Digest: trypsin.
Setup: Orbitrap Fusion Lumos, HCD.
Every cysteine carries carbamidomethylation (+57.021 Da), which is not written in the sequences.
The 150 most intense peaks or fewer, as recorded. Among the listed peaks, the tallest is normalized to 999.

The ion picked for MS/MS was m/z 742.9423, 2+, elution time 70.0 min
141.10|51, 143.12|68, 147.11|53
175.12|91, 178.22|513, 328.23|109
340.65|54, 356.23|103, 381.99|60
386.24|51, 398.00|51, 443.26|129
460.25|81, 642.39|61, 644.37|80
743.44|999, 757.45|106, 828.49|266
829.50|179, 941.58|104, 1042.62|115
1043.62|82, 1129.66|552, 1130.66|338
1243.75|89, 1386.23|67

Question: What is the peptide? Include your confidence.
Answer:
* K(+114.04)LSTIALALGVER (very high, 99%)

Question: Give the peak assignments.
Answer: 175.12 (y1), 328.23 (a2), 356.23 (b2), 443.26 (b3), 460.25 (y4), 644.37 (y6), 757.45 (y7), 828.49 (y8), 829.50 (y8 iso1), 941.58 (y9), 1042.62 (y10), 1043.62 (y10 iso1), 1129.66 (y11), 1130.66 (y11 iso1)

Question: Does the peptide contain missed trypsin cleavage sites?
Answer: None present.

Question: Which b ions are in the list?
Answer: b2 and b3.